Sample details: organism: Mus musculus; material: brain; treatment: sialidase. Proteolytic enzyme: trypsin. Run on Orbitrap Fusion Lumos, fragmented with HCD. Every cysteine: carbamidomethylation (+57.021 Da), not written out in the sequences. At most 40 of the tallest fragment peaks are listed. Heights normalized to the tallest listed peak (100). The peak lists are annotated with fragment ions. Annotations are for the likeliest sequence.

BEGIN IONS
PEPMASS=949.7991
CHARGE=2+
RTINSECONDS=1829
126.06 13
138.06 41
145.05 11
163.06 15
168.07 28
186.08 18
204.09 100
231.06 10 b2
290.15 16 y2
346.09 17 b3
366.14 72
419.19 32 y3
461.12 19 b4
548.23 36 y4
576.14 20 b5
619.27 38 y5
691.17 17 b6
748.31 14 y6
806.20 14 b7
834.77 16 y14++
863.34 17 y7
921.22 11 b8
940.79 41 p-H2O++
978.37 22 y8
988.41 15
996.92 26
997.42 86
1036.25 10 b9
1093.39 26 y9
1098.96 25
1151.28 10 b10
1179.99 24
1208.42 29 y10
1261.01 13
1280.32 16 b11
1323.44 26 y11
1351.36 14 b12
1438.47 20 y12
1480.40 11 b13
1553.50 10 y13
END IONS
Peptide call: DDDDDDDDDDEAEEDR (confident, 99%)
Elemental formula: C68H95N19O45; Precursor error: +5.6 ppm; Cleavages seen: 13 of 15; Source protein: HCLS1-associated protein X-1 (Hax1, O35387); Order taken from the database: D15-R16